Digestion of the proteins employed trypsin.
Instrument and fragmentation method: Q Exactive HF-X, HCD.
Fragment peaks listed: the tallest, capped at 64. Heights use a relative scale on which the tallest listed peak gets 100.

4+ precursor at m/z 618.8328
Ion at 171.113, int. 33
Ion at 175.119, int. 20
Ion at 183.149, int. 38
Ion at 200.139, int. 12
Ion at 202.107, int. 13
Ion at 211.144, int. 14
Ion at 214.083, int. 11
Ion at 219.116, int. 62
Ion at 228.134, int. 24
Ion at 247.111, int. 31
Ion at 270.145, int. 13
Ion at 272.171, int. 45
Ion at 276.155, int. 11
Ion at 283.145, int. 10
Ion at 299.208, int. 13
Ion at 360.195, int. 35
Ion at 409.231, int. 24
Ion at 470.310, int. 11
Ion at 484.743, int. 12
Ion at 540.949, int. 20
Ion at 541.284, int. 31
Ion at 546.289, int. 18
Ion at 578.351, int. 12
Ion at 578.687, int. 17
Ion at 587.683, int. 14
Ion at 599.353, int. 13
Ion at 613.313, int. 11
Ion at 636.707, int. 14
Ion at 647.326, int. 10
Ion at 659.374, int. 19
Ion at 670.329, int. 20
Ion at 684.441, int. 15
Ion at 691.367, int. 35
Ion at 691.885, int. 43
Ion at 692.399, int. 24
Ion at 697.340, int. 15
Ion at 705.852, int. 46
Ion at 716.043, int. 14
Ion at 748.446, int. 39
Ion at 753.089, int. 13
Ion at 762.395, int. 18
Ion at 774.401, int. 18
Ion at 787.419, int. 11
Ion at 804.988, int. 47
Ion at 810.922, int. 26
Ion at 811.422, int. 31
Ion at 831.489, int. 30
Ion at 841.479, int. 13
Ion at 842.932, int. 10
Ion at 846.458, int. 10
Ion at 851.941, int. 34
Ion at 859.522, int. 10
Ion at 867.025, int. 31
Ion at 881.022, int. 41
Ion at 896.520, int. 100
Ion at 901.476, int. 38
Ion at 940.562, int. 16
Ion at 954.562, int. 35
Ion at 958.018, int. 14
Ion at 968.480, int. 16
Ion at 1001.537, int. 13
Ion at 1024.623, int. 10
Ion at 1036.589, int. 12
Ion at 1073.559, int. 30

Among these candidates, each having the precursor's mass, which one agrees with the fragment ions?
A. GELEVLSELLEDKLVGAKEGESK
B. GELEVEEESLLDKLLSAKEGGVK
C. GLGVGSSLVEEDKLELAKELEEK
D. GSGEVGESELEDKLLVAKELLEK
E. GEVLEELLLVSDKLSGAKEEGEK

GLGVGSSLVEEDKLELAKELEEK, labeled C.

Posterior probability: 99%
Annotation:
b2	171.113
a3	200.139
b3	228.134
y2	276.155
y5	647.326
y19+++	716.043
y13++	787.419
y14-H2O++	842.932
y7	846.458
y14++	851.941
y15++	901.476
y16++	958.018
y17++	1001.537
y19++	1073.559
Likely interfering peptide: M[Oxidation]VLLSSLAKPDLTPVVR (3+, m/z 619.03): y1 175.119, b2 247.111, b3 360.195, y4 470.310, y6 684.441, y8 896.520